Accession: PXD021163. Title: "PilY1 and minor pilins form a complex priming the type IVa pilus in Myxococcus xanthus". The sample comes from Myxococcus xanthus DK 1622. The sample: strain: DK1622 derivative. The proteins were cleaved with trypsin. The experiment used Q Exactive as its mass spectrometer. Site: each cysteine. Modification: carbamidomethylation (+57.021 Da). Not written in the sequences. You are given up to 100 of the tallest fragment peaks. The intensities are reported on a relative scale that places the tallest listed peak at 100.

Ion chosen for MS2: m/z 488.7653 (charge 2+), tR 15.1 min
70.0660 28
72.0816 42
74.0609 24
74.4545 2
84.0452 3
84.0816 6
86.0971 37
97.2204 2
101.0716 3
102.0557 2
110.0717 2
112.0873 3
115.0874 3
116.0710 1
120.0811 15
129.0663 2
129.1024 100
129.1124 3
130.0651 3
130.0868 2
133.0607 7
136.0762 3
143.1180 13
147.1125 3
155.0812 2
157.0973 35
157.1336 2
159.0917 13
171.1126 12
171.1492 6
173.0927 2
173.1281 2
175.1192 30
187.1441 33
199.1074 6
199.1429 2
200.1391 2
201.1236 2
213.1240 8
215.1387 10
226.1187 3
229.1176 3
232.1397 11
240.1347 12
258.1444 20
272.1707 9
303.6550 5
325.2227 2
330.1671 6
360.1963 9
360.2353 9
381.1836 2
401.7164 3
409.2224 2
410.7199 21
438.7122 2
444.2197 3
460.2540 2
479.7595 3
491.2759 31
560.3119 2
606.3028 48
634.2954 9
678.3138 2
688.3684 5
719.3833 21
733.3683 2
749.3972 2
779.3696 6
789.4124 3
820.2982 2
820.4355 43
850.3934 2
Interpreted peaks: Imm-V (72.0816) | Imm-T (74.0609) | Imm-K-NH3 (84.0816) | Imm-L/I (86.0971) | Imm-R-NH3 (112.0873) | a2 (129.1024) | Imm-R (129.1124) | b2 (157.0973) | internal VT-CO (173.1281) | y1 (175.1192) | internal TL-CO (187.1441) | internal VT (201.1236) | internal TL (215.1387) | internal LD (229.1176) | b3-H2O (240.1347) | b3 (258.1444) | y5^2 (303.6550) | internal TLD (330.1671) | y6^2 (360.1963) | y3 (360.2353) | y7^2 (410.7199) | y8^2 (460.2540) | precursor-H2O^2 (479.7595) | y4 (491.2759) | y5 (606.3028) | y6 (719.3833) | y7 (820.4355)
Rank 1: GVTLDMGKR
Match probability: 0.99
Mods: none; Elemental formula: C40H73N13O13S; Calculated monoisotopic mass: 975.5172 Da; Intensity explained: 71%; Cleavages seen: 7 of 8; From protein: Uncharacterized protein (MXAN_5391, Q1D1D5); Position in protein: 193-201; Measured neutral mass: 975.516 Da; Residues whose order the peaks leave open: G7-K8